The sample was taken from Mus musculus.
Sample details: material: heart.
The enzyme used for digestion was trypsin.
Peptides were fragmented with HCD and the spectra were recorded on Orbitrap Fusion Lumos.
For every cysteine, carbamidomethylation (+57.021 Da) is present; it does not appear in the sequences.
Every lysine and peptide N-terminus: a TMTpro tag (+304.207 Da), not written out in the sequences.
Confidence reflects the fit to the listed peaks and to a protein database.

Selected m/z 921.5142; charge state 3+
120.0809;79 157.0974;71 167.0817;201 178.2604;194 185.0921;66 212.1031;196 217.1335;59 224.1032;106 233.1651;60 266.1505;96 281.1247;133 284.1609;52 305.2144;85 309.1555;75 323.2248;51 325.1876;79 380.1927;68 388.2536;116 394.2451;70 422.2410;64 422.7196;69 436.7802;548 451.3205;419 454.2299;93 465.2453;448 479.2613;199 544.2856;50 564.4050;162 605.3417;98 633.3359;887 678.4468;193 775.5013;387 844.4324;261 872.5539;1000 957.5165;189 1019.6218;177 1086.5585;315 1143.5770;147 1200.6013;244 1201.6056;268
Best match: CPAPNLEGGPSVFIFPPNIK (0.99)
Modifications: only the fixed ones | Formula: C116[13C]14H202N26[15N]4O33S | Monoisotopic mass: 2761.5122 Da | Matched intensity: 88% | Bonds covered: 13 of 19 | Measured neutral mass: 2761.521 Da
Peak labels: imm F (120.08), internal PS-CO (157.10), internal PS-H2O (167.08), internal PS (185.09), internal PN (212.10), internal PAP (266.15), internal PSV (284.16), intact tag (305.21), internal PPN (309.16), internal PNL (325.19), internal PAPN (380.19), y_4^2 (388.25), internal PPNI (422.24), y_5^2 (436.78), y_1 (451.32), internal PNLE (454.23), b_1 (465.25), b_2-H2O (544.29), y_2 (564.41), a_3 (605.34), b_3 (633.34), y_3 (678.45), y_4 (775.50), b_5 (844.43), y_5 (872.55), b_6 (957.52), y_6 (1019.62), b_7 (1086.56), b_8 (1143.58), b_9 (1200.60), b_9 M+1 (1201.61)